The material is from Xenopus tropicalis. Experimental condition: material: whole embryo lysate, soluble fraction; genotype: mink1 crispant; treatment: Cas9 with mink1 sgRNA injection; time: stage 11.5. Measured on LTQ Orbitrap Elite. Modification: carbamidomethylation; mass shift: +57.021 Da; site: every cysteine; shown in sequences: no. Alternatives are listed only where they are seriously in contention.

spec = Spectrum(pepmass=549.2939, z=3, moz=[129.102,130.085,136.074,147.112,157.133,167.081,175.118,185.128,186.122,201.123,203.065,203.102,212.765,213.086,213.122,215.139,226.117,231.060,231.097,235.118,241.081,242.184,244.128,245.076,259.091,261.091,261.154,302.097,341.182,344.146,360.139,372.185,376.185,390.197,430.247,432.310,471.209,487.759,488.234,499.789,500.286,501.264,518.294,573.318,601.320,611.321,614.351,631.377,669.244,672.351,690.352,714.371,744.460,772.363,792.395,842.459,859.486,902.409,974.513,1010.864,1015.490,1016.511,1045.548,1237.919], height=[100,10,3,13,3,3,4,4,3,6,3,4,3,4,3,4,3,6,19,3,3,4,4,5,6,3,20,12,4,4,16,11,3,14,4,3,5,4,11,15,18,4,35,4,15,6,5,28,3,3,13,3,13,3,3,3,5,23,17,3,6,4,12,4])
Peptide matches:
  KTEEIAN[+0.9840]DIIKENK (prob. 99%)
Modifications: deamidation on N7
Elemental formula: C70H120N18O27
Theoretical neutral mass: 1644.8570 Da
Matched intensity: 83%
Bonds covered: 10 of 13
Precursor neutral mass: 1644.860 Da
Order not fixed by the main ion series: K1-E4
Annotated peaks: [(147.11, "y1"), (261.15, "y2"), (390.20, "y3"), (518.29, "y4"), (631.38, "y5"), (744.46, "y6"), (859.49, "y7"), (430.25, "y7++"), (974.51, "y8"), (487.76, "y8++"), (1045.55, "y9"), (488.23, "b4"), (601.32, "b5"), (672.35, "b6"), (902.41, "b8"), (1015.49, "b9"), (129.10, "y1-H2O"), (130.09, "y1-NH3"), (244.13, "y2-NH3"), (372.19, "y3-H2O"), (500.29, "y4-H2O"), (501.26, "y4-NH3"), (614.35, "y5-NH3"), (842.46, "y7-NH3"), (213.12, "b2-NH3"), (341.18, "b3-H2O"), (471.21, "b4-NH3"), (573.32, "a5"), (157.13, "internal IA-CO"), (185.13, "internal IA"), (203.07, "internal N[+0.9840]D-CO"), (203.10, "internal TE-CO"), (213.09, "internal TE-H2O"), (231.06, "internal N[+0.9840]D"), (231.10, "internal TE"), (241.08, "internal EE-H2O"), (242.18, "internal IK"), (259.09, "internal EE"), (302.10, "internal AN[+0.9840]D"), (344.15, "internal N[+0.9840]DI"), (360.14, "internal TEE"), (1016.51, "b9 isotope")]